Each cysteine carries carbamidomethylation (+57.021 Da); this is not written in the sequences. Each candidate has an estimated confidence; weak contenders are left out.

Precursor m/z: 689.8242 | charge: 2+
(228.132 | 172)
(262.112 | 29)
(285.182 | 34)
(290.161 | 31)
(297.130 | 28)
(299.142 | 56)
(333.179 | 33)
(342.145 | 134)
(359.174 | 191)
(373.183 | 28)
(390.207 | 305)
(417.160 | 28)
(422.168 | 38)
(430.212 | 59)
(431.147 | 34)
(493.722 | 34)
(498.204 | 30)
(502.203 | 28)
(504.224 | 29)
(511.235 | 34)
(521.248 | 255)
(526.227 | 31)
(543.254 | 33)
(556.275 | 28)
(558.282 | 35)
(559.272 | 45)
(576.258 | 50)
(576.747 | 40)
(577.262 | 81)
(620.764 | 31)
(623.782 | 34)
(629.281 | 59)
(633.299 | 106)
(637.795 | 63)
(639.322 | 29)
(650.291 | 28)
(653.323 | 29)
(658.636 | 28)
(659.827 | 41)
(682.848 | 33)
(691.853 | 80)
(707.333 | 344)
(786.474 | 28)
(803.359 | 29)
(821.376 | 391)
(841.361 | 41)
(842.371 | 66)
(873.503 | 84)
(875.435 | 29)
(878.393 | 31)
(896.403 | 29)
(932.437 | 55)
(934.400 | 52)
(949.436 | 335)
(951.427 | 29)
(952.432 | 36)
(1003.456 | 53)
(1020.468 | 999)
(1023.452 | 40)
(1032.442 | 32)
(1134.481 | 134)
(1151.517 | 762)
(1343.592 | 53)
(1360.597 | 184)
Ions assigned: y3 (390.207), y4 (521.248), y5 (707.333), y6 (821.376), y7 (949.436), y8 (1020.468), y9 (1151.517), y9^2 (576.258), b2 (228.132), b3 (359.174), b4 (430.212), y3-NH3 (373.183), y4-NH3 (504.224), y6-H2O (803.359), y8-NH3 (1003.456), y9-NH3 (1134.481), y10-H2O^2 (623.782), b3-NH3 (342.145), b7-NH3 (841.361)
Interpretation: NLMAQNWMTNR (secure)
Modifications: none
Elemental formula: C57H91N19O17S2
Calculated mass: 1377.6282 Da
Precursor error: +4.1 ppm
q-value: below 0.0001
Taxon: Flavobacterium johnsoniae
Measured neutral mass: 1377.634 Da

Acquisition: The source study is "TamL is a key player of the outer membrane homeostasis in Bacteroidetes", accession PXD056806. Source organism: Flavobacterium johnsoniae. Recorded for this sample: medium: CYE medium. The digesting enzyme was trypsin. Instrument for these spectra: timsTOF Pro.